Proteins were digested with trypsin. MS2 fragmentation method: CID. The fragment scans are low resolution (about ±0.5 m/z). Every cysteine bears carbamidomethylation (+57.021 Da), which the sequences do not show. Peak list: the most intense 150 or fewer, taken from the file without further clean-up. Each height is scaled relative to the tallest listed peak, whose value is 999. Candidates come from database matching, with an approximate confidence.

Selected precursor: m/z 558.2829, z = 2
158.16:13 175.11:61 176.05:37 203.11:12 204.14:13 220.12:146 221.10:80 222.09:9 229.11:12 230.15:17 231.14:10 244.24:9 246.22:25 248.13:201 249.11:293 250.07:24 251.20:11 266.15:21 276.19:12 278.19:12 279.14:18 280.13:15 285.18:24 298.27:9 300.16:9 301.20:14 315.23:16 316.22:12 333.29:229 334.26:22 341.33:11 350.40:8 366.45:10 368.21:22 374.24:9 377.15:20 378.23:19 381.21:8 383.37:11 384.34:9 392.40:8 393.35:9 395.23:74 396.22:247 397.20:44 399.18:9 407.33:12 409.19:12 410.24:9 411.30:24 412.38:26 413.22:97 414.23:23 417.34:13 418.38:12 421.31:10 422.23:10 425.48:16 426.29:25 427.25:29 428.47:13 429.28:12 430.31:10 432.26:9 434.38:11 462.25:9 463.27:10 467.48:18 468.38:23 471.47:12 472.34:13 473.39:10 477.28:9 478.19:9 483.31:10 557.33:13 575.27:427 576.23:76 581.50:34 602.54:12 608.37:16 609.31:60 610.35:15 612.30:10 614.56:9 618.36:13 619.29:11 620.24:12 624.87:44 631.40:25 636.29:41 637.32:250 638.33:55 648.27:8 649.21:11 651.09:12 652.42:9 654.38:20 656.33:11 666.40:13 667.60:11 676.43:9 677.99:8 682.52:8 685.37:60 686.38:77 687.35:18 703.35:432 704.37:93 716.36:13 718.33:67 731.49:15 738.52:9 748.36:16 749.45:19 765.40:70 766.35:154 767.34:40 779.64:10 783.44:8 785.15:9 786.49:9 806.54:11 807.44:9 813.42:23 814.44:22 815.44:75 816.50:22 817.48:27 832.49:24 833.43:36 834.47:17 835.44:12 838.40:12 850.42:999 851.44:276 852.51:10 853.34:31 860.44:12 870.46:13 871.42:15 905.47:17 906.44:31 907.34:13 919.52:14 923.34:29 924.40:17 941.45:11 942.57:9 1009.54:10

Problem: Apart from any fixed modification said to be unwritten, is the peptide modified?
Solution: The answer is no.

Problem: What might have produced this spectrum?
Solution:
- QHFQIESAR (confident, 99%)

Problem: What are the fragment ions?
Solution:
mz,ion
175.11,y_1
246.22,y_2
248.13,b_2-H2O
249.11,b_2-NH3
266.15,b_2
333.29,y_3
395.23,b_3-H2O
396.22,b_3-NH3
397.20,b_3-NH3 isotope
413.22,b_3
414.23,b_3 isotope
575.27,y_5
576.23,y_5 isotope
636.29,b_5-H2O
637.32,b_5-NH3
638.33,b_5-NH3 isotope
654.38,b_5
685.37,y_6-H2O
686.38,y_6-NH3
687.35,y_6-NH3 isotope
703.35,y_6
704.37,y_6 isotope
765.40,b_6-H2O
766.35,b_6-NH3
767.34,b_6-NH3 isotope
832.49,y_7-H2O
833.43,y_7-NH3
834.47,y_7-NH3 isotope
850.42,y_7
851.44,y_7 isotope
853.34,b_7-NH3
923.34,b_8-H2O

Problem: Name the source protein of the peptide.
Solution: 6-carboxy-5,6,7,8-tetrahydropterin synthase (B9G79_09770, A0A1Z3N8P1, Bdellovibrio bacteriovorus), residues 7 to 15 (other genes whose proteins hold it: 3).